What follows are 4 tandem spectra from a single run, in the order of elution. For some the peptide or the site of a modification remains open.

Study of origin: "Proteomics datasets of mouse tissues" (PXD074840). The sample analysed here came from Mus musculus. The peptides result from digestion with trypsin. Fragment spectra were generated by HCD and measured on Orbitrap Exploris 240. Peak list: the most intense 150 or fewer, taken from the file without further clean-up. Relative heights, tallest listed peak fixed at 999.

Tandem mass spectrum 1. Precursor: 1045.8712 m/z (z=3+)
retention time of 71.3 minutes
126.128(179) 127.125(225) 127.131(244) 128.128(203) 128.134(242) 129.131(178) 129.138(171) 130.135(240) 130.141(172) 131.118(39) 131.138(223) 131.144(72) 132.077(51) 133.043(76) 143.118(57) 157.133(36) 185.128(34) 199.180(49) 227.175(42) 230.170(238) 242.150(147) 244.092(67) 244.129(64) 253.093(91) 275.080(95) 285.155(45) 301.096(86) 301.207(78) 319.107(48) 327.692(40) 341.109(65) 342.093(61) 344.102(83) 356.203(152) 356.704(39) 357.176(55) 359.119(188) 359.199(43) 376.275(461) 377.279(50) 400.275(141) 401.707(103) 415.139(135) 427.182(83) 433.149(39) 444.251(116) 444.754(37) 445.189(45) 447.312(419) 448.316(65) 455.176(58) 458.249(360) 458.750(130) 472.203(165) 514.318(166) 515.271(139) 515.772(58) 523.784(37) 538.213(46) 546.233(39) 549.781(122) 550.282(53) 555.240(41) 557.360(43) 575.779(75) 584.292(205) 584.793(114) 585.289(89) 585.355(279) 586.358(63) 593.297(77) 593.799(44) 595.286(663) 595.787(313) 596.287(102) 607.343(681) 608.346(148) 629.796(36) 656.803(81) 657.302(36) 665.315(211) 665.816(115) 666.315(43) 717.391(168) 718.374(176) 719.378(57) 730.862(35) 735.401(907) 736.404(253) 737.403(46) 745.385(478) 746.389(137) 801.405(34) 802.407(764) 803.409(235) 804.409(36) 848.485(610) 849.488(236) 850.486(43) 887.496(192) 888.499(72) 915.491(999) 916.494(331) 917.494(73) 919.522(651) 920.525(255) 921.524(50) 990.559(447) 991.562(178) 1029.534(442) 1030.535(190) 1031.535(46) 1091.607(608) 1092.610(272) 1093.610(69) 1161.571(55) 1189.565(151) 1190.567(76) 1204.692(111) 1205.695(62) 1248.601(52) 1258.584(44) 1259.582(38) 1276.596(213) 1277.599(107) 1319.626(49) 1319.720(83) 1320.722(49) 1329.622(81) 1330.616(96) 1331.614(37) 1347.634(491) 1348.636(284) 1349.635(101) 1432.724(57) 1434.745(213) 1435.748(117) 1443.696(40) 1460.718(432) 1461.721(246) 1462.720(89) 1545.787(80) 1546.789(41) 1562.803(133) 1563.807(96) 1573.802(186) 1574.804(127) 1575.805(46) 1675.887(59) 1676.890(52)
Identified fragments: 376.275: y1 +K[TMT6plex]; 447.312: y2 +A; 607.343: y3 +C[Carbamidomethyl]; 735.401: y4 +Q; 848.485: y5 +I; 919.522: y6 +A; 990.559: y7 +A; 1091.607: y8 +T; 1204.692: y9 +I; 1319.720: y10 +D; 1434.745: y11 +D; 1562.803: y12 +Q; 1675.887: y13 +L; 301.207: b1 +[TMT6plex]-A; 400.275: b2 +V; 514.318: b3 +N; 585.355: b4 +A; 745.385: b5 +C[Carbamidomethyl]; 802.407: b6 +G; 915.491: b7 +I; 1029.534: b8 +N; 1189.565: b9 +C[Carbamidomethyl]; 1276.596: b10 +S; 1347.634: b11 +A; 1460.718: b12 +L; 1573.802: b13 +L; 717.391: y4-18; 718.374: y4-17; 1545.787: y12-17; 1258.584: b10-18; 1329.622: b11-18; 1330.616: b11-17; 1443.696: b12-17; 557.360: a4; 887.496: a7; 1161.571: a9; 1248.601: a10; 1432.724: a12; 157.133: internal-AL-28; 185.128: internal-AL; 199.180: internal-LL-28; 227.175: internal-LL; 242.150: internal-LQ; 244.092: internal-QD; 244.129: internal-TAA; 275.080: internal-NC[Carbamidomethyl]; 285.155: internal-VNA; 301.096: internal-C[Carbamidomethyl]SA-18; 319.107: internal-C[Carbamidomethyl]SA; 357.176: internal-LQD; 359.119: internal-QDD; 433.149: internal-NC[Carbamidomethyl]SA; 445.189: internal-VNAC[Carbamidomethyl]; 472.203: internal-LQDD; 133.043: Imm-C(cam); 230.170: whole tag; 126.128: reporter; 127.125: reporter; 127.131: reporter; 128.128: reporter; 128.134: reporter; 129.131: reporter; 129.138: reporter; 130.135: reporter; 130.141: reporter; 131.138: reporter; 131.144: reporter; 377.279: y1 M+1; 448.316: y2 M+1; 586.358: b4 M+1; 608.346: y3 M+1; 719.378: y4-17 M+1; 736.404: y4 M+1; 737.403: y4 M+2; 746.389: b5 M+1; 803.409: b6 M+1; 804.409: b6 M+2; 849.488: y5 M+1; 850.486: y5 M+2; 888.499: a7 M+1; 916.494: b7 M+1; 917.494: b7 M+2; 920.525: y6 M+1; 921.524: y6 M+2; 991.562: y7 M+1; 1030.535: b8 M+1; 1031.535: b8 M+2; 1092.610: y8 M+1; 1093.610: y8 M+2; 1190.567: b9 M+1; 1205.695: y9 M+1; 1259.582: b10-18 M+1; 1277.599: b10 M+1; 1320.722: y10 M+1; 1331.614: b11-17 M+1; 1348.636: b11 M+1; 1349.635: b11 M+2; 1435.748: y11 M+1; 1461.721: b12 M+1; 1462.720: b12 M+2; 1546.789: y12-17 M+1; 1563.807: y12 M+1; 1574.804: b13 M+1; 1575.805: b13 M+2; 1676.890: y13 M+1
Match: [TMT6plex]-AVNAC[Carbamidomethyl]GINC[Carbamidomethyl]SALLQDDITAAIQC[Carbamidomethyl]AK[TMT6plex] (confidence 0.99)
Elemental formula: C125[13C]8H225N35[15N]2O43S3; Calculated monoisotopic mass: 3134.5928 Da; Precursor mass error: -0.3 ppm; Matched intensity: 81%; Neutral mass: 3134.592 Da

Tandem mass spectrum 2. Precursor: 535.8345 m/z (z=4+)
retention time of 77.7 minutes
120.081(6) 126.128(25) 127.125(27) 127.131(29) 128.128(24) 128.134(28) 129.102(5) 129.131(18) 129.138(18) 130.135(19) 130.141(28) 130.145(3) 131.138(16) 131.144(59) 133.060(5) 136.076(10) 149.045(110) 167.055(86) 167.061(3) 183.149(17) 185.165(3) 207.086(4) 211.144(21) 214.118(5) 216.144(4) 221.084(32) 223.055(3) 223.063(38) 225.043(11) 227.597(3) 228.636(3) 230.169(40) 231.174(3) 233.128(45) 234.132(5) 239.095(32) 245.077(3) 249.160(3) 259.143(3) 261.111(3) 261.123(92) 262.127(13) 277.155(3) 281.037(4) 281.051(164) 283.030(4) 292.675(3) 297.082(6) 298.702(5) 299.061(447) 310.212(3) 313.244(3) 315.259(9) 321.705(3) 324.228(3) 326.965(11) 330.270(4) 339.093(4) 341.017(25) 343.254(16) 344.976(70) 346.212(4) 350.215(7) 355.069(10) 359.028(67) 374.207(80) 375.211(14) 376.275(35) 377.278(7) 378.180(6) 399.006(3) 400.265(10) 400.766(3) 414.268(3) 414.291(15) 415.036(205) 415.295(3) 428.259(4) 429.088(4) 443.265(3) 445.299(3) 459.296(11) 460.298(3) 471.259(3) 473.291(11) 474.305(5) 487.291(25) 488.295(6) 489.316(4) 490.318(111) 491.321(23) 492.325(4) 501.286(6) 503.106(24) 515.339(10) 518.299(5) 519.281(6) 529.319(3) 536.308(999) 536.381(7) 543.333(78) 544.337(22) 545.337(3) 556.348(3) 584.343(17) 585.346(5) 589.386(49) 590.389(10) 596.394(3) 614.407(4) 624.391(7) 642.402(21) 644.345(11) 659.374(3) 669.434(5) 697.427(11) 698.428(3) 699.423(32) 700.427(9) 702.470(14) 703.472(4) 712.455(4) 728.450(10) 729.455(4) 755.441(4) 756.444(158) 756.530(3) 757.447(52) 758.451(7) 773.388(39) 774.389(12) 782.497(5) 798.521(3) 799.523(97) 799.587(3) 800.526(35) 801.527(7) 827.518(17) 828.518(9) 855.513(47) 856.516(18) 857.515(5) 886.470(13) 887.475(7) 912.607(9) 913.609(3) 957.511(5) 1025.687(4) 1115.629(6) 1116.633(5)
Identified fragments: 376.275: y1 +K[TMT6plex]; 490.318: y2 +N; 589.386: y3 +V; 702.470: y4 +L; 799.523: y5 +P; 400.265: y5^2; 912.607: y6 +L; 1025.687: y7 +L; 343.254: b1 +[TMT6plex]-I; 414.291: b2 +A; 543.333: b3 +E; 642.402: b4 +V; 699.423: b5 +G; 756.444: b6 +G; 855.513: b7 +V; 1115.629: b9 +PY; 473.291: y2-17; 782.497: y5-17; 624.391: b4-18; 315.259: a1; 515.339: a3; 614.407: a4; 728.450: a6; 827.518: a7; 214.118: internal-VGG; 310.212: internal-PLV; 324.228: internal-LLP; 374.207: internal-PYL; 487.291: internal-PYLL; 584.343: internal-PYLLP; 697.427: internal-PYLLPL; 136.076: Imm-Y; 230.169: whole tag; 126.128: reporter; 127.125: reporter; 127.131: reporter; 128.128: reporter; 128.134: reporter; 129.131: reporter; 129.138: reporter; 130.135: reporter; 130.141: reporter; 130.145: reporter; 131.138: reporter; 131.144: reporter; 231.174: whole tag M+1; 375.211: internal-PYL M+1; 377.278: y1 M+1; 400.766: y5^2 M+1; 415.295: b2 M+1; 488.295: internal-PYLL M+1; 491.321: y2 M+1; 492.325: y2 M+2; 544.337: b3 M+1; 545.337: b3 M+2; 585.346: internal-PYLLP M+1; 590.389: y3 M+1; 698.428: internal-PYLLPL M+1; 700.427: b5 M+1; 703.472: y4 M+1; 729.455: a6 M+1; 757.447: b6 M+1; 758.451: b6 M+2; 800.526: y5 M+1; 801.527: y5 M+2; 828.518: a7 M+1; 856.516: b7 M+1; 857.515: b7 M+2; 913.609: y6 M+1; 1116.633: b9 M+1
Match: [TMT6plex]-IAEVGGVPYLLPLVNK[TMT6plex] (confidence 0.99)
Elemental formula: C96[13C]8H172N20[15N]2O25; Calculated monoisotopic mass: 2139.3073 Da; Precursor mass error: +0.7 ppm; Matched intensity: 35%; Neutral mass: 2139.309 Da

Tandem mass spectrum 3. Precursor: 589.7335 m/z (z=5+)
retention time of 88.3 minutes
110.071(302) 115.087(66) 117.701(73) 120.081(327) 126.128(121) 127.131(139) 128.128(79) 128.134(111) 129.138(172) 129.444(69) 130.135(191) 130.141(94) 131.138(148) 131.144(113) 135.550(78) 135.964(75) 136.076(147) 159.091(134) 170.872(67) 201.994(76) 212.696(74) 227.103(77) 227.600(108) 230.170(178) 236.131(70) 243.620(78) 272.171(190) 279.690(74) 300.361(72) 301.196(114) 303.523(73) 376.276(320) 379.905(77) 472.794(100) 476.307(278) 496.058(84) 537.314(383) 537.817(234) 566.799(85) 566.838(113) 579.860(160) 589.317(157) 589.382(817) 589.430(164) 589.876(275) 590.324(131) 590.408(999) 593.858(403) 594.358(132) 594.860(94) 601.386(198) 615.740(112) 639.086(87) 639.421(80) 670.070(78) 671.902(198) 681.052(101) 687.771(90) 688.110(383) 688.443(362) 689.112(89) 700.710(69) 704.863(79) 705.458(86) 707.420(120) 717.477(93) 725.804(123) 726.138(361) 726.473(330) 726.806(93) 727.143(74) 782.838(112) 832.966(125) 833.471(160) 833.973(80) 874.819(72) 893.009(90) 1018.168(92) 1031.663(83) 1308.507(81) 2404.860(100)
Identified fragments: 376.276: y1 +K[TMT6plex]; 601.386: y3 +PQ; 301.196: y3^2; 472.794: b4^2; 537.314: b5^2 +E; 593.858: b6^2 +L; 671.902: b8^2 +VG; 707.420: b9^2 +A; 893.009: b12^2 +IEE; 110.071: Imm-H; 120.081: Imm-F; 230.170: whole tag; 126.128: reporter; 127.131: reporter; 128.128: reporter; 128.134: reporter; 129.138: reporter; 130.135: reporter; 130.141: reporter; 131.138: reporter; 131.144: reporter; 537.817: b5^2 M+1; 594.358: b6^2 M+1; 594.860: b6^2 M+2
Match: [TMT6plex]-K[TMT6plex]ELDELVGAIEEHFFQPQK[TMT6plex] (confidence 0.90)
Elemental formula: C127[13C]12H217N28[15N]3O38; Calculated monoisotopic mass: 2943.6314 Da; Precursor mass error: -0.1 ppm; Matched intensity: 34%; Neutral mass: 2943.631 Da

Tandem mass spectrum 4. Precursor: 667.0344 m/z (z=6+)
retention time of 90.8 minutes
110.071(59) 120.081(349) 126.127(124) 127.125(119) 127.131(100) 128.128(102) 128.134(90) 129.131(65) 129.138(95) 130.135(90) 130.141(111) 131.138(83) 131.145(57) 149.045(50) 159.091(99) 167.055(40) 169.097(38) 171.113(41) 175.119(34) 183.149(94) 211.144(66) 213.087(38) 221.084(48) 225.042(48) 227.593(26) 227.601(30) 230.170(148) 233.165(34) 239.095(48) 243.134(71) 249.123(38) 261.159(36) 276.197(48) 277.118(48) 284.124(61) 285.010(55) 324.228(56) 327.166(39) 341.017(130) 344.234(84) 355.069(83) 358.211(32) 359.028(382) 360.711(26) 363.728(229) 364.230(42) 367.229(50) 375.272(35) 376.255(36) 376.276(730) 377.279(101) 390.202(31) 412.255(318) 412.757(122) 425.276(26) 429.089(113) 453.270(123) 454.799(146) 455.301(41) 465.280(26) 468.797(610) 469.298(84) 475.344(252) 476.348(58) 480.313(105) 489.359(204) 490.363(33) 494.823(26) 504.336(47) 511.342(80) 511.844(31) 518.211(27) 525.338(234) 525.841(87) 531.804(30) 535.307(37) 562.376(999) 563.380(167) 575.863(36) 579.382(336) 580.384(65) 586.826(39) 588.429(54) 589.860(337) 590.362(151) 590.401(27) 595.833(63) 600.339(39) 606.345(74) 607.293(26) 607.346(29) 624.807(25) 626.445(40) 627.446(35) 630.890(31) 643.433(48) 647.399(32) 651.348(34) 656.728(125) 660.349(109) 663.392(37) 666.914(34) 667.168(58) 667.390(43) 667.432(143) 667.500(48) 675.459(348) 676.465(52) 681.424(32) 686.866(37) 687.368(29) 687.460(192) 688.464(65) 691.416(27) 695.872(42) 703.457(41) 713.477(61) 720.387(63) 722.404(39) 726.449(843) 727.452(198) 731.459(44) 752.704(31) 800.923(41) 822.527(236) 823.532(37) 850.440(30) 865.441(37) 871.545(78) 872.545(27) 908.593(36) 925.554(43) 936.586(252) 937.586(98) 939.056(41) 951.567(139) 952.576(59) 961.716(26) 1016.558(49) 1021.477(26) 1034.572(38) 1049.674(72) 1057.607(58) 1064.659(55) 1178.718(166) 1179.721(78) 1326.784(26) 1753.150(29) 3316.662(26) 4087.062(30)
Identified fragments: 376.276: y1 +K[TMT6plex]; 489.359: y2 +I; 588.429: y3 +V; 703.457: y4 +D; 871.545: y6 +PA; 535.307: b3 +[TMT6plex]-ASF; 606.345: b4 +A; 720.387: b5 +N; 1021.477: b8 +EDG; 663.392: y11-17^2; 120.081: Imm-F; 230.170: whole tag; 126.127: reporter; 127.125: reporter; 127.131: reporter; 128.128: reporter; 128.134: reporter; 129.131: reporter; 129.138: reporter; 130.135: reporter; 130.141: reporter; 131.138: reporter; 131.145: reporter; 377.279: y1 M+1; 490.363: y2 M+1; 607.346: b4 M+1; 872.545: y6 M+1
Match: [TMT6plex]-ASFANEDGQVSPGSLLLAGAIAGMPAASLVTPADVIK[TMT6plex] (confidence 0.60) / something unlisted (confidence 0.40)
Neutral mass: 3996.163 Da
Further peaks fit a co-eluting peptide: [TMT6plex]-HLVFPLLEFLSVK[TMT6plex], 3+, precursor 667.42. Ions: 475.344: y2; 480.313: b2; 562.376: y3; 579.382: b3; 675.459: y4; 726.449: b4; 822.527: y5; 936.586: b6; 951.567: y6; 1049.674: b7; 1064.659: y7; 1178.718: b8